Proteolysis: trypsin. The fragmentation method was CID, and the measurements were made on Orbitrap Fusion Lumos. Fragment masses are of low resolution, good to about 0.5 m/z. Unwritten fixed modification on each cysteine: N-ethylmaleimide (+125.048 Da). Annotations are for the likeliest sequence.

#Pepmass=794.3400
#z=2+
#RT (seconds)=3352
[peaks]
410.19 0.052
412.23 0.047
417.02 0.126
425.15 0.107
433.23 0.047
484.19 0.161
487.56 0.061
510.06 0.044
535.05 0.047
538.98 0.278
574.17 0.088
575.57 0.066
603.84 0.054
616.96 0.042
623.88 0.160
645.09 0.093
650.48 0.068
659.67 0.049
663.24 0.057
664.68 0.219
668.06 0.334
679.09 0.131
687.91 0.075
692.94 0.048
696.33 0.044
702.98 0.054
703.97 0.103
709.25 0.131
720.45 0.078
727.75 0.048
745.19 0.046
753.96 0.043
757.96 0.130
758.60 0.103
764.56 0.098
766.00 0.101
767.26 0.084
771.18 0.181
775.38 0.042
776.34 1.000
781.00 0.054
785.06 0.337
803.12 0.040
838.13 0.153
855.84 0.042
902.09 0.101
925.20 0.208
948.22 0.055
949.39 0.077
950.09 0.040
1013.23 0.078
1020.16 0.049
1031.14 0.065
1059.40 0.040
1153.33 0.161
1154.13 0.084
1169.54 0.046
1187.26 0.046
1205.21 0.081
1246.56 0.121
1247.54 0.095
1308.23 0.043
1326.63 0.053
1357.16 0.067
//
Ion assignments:
  425.15 y3
  538.98 y4
  668.06 y5
  838.13 y7
  925.20 y8
  1153.33 y9
  679.09 y11 2+
  417.02 b4-H2O
  645.09 b5-H2O
  902.09 b8-H2O
  1031.14 b9-H2O
  1308.23 b11-H2O
  785.06 precursor-H2O 2+
Likeliest peptide: ETGFCSGIENYSR
ID confidence: firm
Could also be: none close
Theoretical neutral mass: 1586.6671 Da
Intensity explained: 31%
Measured neutral mass: 1586.665 Da
Residues the ladder does not order: E1-T2, G3-F4, G7-I8, Y11-R13